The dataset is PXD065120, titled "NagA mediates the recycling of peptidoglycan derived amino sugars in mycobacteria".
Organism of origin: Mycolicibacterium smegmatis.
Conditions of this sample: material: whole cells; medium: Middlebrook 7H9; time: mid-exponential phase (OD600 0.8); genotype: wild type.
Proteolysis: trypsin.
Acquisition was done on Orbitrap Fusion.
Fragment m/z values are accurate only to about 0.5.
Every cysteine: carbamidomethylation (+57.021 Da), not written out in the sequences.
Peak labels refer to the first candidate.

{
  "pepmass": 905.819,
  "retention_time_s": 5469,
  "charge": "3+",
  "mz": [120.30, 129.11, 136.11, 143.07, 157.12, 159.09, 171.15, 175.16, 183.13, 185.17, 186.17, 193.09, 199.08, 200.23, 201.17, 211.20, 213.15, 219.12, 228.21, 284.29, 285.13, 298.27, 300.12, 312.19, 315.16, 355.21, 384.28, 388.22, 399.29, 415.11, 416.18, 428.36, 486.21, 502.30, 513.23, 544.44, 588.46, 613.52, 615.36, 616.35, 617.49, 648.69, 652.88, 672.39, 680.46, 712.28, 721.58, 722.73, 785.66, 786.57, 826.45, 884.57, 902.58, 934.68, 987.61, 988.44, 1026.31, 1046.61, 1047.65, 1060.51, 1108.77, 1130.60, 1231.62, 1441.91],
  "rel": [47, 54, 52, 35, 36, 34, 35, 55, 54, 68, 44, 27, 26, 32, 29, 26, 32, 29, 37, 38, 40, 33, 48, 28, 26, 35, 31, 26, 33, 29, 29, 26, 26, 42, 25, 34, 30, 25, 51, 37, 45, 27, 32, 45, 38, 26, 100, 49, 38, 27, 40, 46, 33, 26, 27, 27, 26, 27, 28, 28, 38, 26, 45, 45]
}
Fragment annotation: {"a2 or y1-H2O": 157.12, "y1": 175.16, "b2": 185.17, "b3": 284.29, "b4": 355.21, "b5": 502.30, "y4": 544.44, "b12²⁺": 588.46, "y5 or b6": 615.36, "y6": 672.39, "y13²⁺": 721.58, "y7": 785.66, "y17²⁺": 884.57, "b10": 1047.65, "y10": 1130.60, "y11": 1231.62, "y13": 1441.91}
Best hit: ALVAM[Oxidation]LEGM[Oxidation]VAGVPITSEEIGAQLKR
Confidence: 0.99
Also possible: nothing close
Intensity explained: 33%; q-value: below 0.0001; Source protein: Chorismate synthase (aroC, A0QWQ9); Protein positions: 14-39; Precursor neutral mass: 2714.435 Da